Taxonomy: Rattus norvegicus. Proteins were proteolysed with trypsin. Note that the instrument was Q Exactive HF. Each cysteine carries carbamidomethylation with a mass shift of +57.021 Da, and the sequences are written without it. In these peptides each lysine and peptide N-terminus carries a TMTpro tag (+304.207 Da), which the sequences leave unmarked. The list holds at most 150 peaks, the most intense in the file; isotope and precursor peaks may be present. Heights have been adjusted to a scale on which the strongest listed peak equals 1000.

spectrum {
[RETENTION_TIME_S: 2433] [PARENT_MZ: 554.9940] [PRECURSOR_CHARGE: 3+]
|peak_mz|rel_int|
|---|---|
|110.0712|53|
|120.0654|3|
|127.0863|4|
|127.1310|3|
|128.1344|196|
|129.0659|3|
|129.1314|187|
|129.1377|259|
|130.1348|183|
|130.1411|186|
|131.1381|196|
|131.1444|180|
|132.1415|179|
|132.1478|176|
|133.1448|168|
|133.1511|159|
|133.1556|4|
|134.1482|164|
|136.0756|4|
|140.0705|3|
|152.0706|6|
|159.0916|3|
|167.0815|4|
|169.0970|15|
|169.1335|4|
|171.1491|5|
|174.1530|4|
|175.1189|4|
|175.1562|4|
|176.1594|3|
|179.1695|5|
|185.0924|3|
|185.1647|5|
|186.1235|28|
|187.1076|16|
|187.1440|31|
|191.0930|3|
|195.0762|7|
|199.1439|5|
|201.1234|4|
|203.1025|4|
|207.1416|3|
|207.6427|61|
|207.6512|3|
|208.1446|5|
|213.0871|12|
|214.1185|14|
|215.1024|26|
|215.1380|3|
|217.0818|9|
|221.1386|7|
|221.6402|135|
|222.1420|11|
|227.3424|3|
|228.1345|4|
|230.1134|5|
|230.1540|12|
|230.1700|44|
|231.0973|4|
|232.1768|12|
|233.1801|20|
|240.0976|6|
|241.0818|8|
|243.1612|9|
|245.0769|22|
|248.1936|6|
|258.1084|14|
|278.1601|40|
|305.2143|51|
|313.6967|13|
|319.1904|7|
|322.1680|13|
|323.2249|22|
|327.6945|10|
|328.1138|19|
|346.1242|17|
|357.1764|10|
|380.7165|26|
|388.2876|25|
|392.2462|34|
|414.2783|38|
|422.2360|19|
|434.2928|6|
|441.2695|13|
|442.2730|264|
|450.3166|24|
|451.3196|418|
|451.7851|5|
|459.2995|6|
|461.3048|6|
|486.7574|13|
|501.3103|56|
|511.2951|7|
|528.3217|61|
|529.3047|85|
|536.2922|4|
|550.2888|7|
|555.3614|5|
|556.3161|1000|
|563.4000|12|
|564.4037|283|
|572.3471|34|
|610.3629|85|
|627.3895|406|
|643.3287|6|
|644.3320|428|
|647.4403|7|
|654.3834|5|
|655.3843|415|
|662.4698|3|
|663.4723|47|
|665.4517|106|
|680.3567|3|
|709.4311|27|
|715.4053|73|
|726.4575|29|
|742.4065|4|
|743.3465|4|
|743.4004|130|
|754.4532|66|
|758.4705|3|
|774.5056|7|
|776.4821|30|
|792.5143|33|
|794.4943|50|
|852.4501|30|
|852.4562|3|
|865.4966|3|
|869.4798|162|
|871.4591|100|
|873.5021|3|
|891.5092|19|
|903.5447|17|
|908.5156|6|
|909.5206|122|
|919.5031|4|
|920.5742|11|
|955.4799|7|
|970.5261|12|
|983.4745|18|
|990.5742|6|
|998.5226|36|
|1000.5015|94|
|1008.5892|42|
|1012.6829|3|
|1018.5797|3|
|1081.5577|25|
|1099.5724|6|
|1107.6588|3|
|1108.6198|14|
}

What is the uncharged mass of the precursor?
From (m/z − 1.00728) × 3 we get 1661.960 Da.

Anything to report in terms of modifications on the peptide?
No reportable modification.

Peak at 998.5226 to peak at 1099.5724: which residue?
Taking the difference yields 101.0498, in agreement with threonine (T), residue mass 101.0477.

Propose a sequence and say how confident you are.
#1 HNVVDETLK (prob. 99%)

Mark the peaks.
  451.3196 y1
  564.4037 y2
  665.4517 y3
  794.4943 y4
  909.5206 y5
  1008.5892 y6
  1107.6588 y7
  442.2730 b1
  221.6402 b1 2+
  655.3843 b3
  754.4532 b4
  869.4798 b5
  998.5226 b6
  1099.5724 b7
  550.2888 b7 2+
  434.2928 y1-NH3
  647.4403 y3-H2O
  776.4821 y4-H2O
  891.5092 y5-H2O
  990.5742 y6-H2O
  319.1904 b3-H2O 2+
  852.4501 b5-NH3
  1081.5577 b7-H2O
  414.2783 a1
  528.3217 a2
  627.3895 a3
  726.4575 a4
  970.5261 a6
  171.1491 internal VV-CO
  186.1235 internal NV-CO
  187.1076 internal VD-CO
  187.1440 internal TL-CO
  199.1439 internal VV
  203.1025 internal ET-CO
  213.0871 internal ET-H2O
  214.1185 internal NV
  215.1024 internal VD
  215.1380 internal TL
  217.0818 internal DE-CO
  231.0973 internal ET
  245.0769 internal DE
  328.1138 internal DET-H2O
  346.1242 internal DET
  110.0712 Imm-H
  305.2143 intact tag
  127.1310 reporter
  128.1344 reporter
  129.1314 reporter
  129.1377 reporter
  130.1348 reporter
  130.1411 reporter
  131.1381 reporter
  131.1444 reporter
  132.1415 reporter
  132.1478 reporter
  133.1448 reporter
  133.1511 reporter
  133.1556 reporter
  134.1482 reporter
  222.1420 b1 2+ isotope

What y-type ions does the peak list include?
y1, y2, y3, y4, y5, y6 and y7.

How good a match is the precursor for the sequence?
theoretical_mz=554.9939; error=+0.2 ppm.